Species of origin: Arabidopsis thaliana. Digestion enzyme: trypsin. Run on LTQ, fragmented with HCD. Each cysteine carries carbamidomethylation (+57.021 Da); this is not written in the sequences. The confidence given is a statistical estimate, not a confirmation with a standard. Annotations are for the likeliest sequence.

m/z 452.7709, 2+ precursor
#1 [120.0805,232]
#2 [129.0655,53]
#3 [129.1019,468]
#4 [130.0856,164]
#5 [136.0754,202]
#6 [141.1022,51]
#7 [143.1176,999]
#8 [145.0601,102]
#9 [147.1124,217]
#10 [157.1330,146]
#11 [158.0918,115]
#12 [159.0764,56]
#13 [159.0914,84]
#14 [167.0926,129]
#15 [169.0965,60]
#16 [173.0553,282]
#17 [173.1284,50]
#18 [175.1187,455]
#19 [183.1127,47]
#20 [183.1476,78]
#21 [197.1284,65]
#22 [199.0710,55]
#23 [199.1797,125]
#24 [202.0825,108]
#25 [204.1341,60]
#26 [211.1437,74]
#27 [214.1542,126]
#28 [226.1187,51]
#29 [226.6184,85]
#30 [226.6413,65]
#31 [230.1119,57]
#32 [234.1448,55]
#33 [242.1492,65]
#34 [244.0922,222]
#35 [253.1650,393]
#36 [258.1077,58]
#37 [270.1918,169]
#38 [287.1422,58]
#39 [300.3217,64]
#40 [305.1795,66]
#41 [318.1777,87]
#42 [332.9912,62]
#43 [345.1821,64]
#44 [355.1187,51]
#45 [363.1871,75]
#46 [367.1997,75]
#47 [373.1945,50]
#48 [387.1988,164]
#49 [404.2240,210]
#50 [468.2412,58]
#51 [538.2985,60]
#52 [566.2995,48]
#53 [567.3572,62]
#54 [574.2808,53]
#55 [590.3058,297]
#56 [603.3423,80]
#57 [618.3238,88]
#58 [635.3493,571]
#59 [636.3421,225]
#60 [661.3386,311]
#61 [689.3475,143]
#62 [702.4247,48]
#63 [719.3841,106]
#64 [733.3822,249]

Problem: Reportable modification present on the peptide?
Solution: No, none.

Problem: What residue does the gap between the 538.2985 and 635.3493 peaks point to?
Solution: For a gap of 97.0508, the match is proline (P), with residue mass 97.0528.

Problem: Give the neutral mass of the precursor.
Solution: M = (m/z − 1.00728) × 2 = 903.527 Da.

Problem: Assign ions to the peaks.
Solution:
136.0754,immonium Y
158.0918,y1-NH3
175.1187,y1
253.1650,b2-NH3
270.1918,b2
318.1777,y5 2+
538.2985,y4
567.3572,b5
618.3238,y5-NH3
635.3493,y5

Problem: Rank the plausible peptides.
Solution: LRPLSYR
How sure: high

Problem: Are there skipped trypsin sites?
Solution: None.